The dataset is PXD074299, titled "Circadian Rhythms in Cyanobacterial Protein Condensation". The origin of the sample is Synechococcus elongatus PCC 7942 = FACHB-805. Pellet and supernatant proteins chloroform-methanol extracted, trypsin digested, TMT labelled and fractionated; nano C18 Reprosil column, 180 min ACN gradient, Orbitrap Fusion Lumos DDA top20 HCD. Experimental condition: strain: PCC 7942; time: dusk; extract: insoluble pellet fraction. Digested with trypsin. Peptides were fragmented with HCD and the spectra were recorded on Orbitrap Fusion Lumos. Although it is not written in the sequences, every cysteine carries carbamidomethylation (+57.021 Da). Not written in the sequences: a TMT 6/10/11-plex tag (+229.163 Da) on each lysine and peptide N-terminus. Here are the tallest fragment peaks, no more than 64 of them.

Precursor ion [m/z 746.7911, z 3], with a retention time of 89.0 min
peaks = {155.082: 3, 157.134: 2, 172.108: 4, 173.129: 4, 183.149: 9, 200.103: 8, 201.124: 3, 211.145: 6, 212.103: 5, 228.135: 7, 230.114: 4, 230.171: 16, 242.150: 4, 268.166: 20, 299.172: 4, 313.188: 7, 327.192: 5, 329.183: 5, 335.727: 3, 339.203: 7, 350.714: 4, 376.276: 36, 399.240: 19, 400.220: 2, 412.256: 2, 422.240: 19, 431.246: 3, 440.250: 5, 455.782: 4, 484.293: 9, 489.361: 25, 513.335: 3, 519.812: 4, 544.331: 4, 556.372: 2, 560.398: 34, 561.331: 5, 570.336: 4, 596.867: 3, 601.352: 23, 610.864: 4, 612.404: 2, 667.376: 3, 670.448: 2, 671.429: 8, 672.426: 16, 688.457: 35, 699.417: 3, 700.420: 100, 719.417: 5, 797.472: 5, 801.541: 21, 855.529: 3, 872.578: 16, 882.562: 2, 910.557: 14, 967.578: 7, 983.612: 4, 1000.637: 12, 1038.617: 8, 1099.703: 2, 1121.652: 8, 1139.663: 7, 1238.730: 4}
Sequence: NSLGVPIGATVQAIQAIK
Confidence in the match: very strong
Modifications: only the fixed ones
Theoretical neutral mass: 2237.3513 Da
Precursor mass error: +0.1 ppm
Matched intensity: 83%
Bond coverage: 16 of 17
Fragment matches:
376.276  y1
489.361  y2
560.398  y3
688.457  y4
801.541  y5
872.578  y6
1000.637  y7
1099.703  y8
431.246  b2
544.331  b3
601.352  b4
700.420  b5
797.472  b6
910.557  b7
967.578  b8
1038.617  b9
1139.663  b10
1238.730  b11
670.448  y4-H2O
671.429  y4-NH3
983.612  y7-NH3
1121.652  b10-H2O
672.426  a5
882.562  a7
172.108  QA-CO internal
173.129  SL-CO internal
183.149  PI-CO internal
200.103  QA internal
201.124  SL internal
211.145  PI internal
212.103  GAT-H2O internal
228.135  VQ internal
230.114  GAT internal
242.150  IQ internal
268.166  PIG internal
299.172  VQA internal
313.188  QAI internal
329.183  TVQ internal
339.203  PIGA internal
400.220  ATVQ internal
412.256  VQAI internal
440.250  PIGAT internal
230.171  tag ion